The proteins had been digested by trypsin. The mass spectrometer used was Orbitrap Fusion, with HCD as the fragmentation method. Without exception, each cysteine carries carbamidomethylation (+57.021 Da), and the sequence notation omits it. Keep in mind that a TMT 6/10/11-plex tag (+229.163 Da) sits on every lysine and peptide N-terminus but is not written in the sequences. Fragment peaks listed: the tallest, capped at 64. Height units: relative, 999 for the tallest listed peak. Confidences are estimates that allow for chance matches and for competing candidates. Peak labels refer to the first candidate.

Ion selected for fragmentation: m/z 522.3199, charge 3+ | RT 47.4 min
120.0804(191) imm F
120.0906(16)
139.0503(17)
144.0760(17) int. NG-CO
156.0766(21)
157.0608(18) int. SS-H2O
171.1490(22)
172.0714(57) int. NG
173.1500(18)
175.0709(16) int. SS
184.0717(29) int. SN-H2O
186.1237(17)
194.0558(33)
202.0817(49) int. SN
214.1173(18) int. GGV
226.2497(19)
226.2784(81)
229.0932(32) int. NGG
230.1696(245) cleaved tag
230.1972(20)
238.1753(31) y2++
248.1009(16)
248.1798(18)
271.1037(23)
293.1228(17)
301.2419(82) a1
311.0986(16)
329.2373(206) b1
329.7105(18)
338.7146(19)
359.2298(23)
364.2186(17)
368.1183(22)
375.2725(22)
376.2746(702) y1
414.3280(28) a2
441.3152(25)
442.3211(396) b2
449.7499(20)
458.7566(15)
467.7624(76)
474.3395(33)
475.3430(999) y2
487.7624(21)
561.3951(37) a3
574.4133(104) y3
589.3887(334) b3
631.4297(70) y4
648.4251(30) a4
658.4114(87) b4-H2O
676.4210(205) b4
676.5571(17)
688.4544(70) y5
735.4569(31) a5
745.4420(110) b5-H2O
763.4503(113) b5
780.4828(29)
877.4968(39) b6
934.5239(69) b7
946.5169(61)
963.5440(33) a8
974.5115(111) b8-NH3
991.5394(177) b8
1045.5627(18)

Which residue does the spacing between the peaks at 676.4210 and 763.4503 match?
Observed 87.0293, residue mass 87.0320, matched to serine (S).

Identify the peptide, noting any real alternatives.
{"VLFSSNGGVVK": "99%"}

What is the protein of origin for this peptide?
Polypyrimidine tract-binding protein 1 (PTBP1, P26599), residues 498 to 508.

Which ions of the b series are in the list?
b1, b2, b3, b4, b5, b6, b7 and b8.

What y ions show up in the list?
y1, y2, y3, y4 and y5.

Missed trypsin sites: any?
It has none.